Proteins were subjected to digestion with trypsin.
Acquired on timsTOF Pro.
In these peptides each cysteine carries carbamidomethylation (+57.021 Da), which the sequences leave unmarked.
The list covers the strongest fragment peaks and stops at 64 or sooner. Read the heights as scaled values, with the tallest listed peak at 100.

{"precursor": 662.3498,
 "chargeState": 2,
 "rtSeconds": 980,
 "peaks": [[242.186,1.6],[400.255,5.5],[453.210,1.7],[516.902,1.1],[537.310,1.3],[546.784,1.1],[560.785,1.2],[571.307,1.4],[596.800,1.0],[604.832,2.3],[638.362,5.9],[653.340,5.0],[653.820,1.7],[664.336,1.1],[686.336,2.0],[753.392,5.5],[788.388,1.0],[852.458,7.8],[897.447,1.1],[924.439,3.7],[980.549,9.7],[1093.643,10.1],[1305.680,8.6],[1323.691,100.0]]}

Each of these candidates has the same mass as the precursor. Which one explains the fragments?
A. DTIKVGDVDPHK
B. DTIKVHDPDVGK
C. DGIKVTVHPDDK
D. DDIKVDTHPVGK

Best fit: D

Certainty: confident
Explained peaks: y_4 400.255 | y_5 537.310 | y_6 638.362 | y_7 753.392 | y_8 852.458 | y_9 980.549 | y_10 1093.643 | y_11++ 604.832 | b_5 571.307 | b_6 686.336 | b_8 924.439 | b_10++ 560.785 | precursor-H2O++ 653.340 | precursor 1323.691 | VDTH internal 453.210